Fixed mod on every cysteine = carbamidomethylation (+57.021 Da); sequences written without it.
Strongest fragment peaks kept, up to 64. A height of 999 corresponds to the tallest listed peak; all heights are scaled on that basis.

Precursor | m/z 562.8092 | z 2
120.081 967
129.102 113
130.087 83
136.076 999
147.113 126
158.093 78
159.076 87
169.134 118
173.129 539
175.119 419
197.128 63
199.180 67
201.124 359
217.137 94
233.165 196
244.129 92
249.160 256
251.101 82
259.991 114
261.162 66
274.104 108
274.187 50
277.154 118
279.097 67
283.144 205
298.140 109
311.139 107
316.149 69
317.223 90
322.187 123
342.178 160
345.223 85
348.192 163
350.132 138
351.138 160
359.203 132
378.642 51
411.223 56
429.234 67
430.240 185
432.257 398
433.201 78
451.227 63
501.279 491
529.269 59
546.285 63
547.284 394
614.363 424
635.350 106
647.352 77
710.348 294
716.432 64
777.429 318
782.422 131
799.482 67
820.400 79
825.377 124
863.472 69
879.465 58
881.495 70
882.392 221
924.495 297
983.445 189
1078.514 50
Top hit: SIFYLAAPSR
Certainty: 99%
PTMs: none
Formula: C53H81N13O14
Explained intensity: 54%
Cleavages seen: 8 of 9
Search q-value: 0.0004
Source protein: Heat shock protein 75 kDa, mitochondrial (101737543, H9U397)
Location: 488-497
Species: Bombyx mori
Precursor neutral mass: 1123.604 Da
Peak identities: {"y1 +R": 175.119, "y3 +PS": 359.203, "y4 +A": 430.240, "y5 +A": 501.279, "y6 +L": 614.363, "y7 +Y": 777.429, "y8 +F": 924.495, "b2 +SI": 201.124, "b3 +F": 348.192, "b8": 863.472, "y1-NH3": 158.093, "y3-NH3": 342.178, "a2": 173.129, "internal IF-CO": 233.165, "internal IF": 261.162, "internal FY-CO": 283.144, "internal FY": 311.139, "imm(F)": 120.081, "imm(Y)": 136.076}
Likely co-fragmented peptide: LYNSILTGDYDSAVR (3+, m/z 562.95): y2 274.187, b2 277.154, y3 345.223, y4 432.257, y5 547.284, y6 710.348, y7 825.377, y8 882.392, y9 983.445

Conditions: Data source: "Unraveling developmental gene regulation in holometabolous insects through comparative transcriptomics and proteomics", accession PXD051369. Material from Bombyx mori was analysed. Digestion of the proteins employed trypsin. MS instrument: Orbitrap Exploris 480 | fragmentation: HCD.